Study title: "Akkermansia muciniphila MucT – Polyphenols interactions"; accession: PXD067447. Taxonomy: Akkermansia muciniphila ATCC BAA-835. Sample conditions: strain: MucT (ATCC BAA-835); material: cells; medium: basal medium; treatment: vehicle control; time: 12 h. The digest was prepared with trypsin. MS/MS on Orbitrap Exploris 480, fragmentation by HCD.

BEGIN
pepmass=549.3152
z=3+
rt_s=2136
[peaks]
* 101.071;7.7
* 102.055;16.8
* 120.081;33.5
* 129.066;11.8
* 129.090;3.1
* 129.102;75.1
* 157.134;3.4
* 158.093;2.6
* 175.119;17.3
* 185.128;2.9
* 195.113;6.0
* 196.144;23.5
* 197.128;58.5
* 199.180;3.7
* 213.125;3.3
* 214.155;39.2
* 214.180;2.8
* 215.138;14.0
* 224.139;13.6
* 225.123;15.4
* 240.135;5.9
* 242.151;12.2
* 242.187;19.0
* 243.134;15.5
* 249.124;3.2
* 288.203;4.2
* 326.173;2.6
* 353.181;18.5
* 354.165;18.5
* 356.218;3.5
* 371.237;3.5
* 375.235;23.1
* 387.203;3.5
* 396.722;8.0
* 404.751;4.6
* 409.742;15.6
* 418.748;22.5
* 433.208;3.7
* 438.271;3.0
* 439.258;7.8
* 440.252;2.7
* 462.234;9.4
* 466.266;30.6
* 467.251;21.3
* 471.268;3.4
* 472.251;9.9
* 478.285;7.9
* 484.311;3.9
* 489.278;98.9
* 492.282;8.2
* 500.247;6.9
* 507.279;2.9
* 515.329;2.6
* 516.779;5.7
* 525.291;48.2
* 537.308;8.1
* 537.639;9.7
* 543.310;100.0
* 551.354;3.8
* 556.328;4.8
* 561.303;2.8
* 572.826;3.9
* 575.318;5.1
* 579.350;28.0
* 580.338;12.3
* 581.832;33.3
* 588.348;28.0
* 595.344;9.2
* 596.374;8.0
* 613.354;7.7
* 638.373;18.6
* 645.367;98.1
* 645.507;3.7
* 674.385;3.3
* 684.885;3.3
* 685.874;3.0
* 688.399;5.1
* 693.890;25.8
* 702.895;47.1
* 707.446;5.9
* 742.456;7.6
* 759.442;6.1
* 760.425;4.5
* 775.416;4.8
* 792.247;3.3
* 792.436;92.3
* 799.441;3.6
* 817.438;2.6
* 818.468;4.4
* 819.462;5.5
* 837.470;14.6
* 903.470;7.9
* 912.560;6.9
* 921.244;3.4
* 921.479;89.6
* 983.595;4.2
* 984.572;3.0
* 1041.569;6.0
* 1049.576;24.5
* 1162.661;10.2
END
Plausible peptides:
1) QIEILKEFGVNSIR [99%]
PTMs: none; Elemental formula: C74H124N20O22; Theoretical neutral mass: 1644.9199 Da; Precursor mass error: +2.3 ppm; Explained intensity: 75%; Cleavages seen: 13 of 13; Protein match: Glycoside hydrolase family 2 sugar binding (Amuc_0290, B2UMS6)
Matched peaks:
543.310,precursor-H2O³⁺
489.278,y4
645.367,y6
792.436,y7
921.479,y8
525.291,y9²⁺
702.895,y12²⁺
214.155,a2
120.081,imm(F)
581.832,y10²⁺
466.266,b4-H2O
579.350,b5-H2O
588.348,y5
693.890,y12-H2O²⁺
1049.576,y9
375.235,y3
418.748,b7-H2O²⁺
467.251,b4-NH3
242.187,int. LK
638.373,y11²⁺
353.181,b3-H2O
354.165,b3-NH3
175.119,y1
102.055,imm(E)
243.134,int. IE
225.123,b2-NH3
837.470,b7-NH3
215.138,int. IE-CO
224.139,b2-H2O
580.338,b5-NH3
242.151,b2
1162.661,y10
472.251,y4-NH3
462.234,int. KEFG
492.282,b8-H2O²⁺
396.722,y7²⁺
903.470,y8-H2O
101.071,a1
759.442,y13²⁺
1041.569,b9-NH3
707.446,b6-H2O
516.779,y9-NH3²⁺
775.416,y7-NH3
288.203,y2
572.826,y10-H2O²⁺
484.311,int. EILK
433.208,int. EFGV
356.218,int. IEI
471.268,y4-H2O
158.093,y1-NH3